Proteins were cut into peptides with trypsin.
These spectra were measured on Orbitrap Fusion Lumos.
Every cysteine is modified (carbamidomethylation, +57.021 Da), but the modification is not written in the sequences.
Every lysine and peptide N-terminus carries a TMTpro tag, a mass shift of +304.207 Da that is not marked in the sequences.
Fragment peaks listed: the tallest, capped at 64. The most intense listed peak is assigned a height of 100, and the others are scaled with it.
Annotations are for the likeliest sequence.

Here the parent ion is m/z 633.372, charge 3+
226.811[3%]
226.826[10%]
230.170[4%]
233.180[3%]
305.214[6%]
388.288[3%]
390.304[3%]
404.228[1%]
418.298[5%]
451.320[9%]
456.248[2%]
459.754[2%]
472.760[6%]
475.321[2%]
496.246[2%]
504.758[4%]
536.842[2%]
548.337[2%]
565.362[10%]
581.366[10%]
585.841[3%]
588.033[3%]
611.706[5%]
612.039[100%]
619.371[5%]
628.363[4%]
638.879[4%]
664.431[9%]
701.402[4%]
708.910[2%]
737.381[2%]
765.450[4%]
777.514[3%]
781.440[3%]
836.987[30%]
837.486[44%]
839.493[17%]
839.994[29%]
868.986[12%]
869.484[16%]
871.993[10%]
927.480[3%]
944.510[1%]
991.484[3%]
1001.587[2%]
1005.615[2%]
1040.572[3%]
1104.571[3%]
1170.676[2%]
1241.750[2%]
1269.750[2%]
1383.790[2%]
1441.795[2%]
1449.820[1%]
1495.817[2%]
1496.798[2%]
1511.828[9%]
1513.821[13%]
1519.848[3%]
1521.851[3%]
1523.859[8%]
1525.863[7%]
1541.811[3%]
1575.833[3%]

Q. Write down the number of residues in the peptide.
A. A total of 11 residues.

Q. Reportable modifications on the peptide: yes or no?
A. Yes. Modification entry: oxidation on M3.

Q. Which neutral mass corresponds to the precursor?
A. The value is 1897.094 Da, the product of (m/z − 1.00728) and 3.

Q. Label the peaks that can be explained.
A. 305.21 cleaved tag, 390.30 a1, 418.30 b1, 451.32 y1, 475.32 b2, 496.25 b6-NH3(2+), 504.76 b6(2+), 548.34 y2-NH3, 565.36 y2, 581.37 y7(2+), 612.04 prec-CH4SO(3+), 638.88 y8(2+), 664.43 y3, 737.38 b4, 777.51 y4, 944.51 b6-CH4SO, 991.48 b6-NH3, 1005.62 y6, 1104.57 b7-NH3, 1170.68 b8-CH4SO, 1269.75 b9-CH4SO, 1383.79 b10-CH4SO

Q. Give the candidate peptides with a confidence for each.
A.
* LGM[Oxidation]DRDIIVNK, probability 0.99

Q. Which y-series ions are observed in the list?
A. y1, y2, y3, y4, y6, y7 and y8.

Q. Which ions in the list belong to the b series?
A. b1, b2, b4 and b6.

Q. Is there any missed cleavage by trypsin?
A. 1, C-terminal to R5.

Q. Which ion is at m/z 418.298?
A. The peak at m/z 418.298 comes from b1, that is, the first residue (L), charge 1+.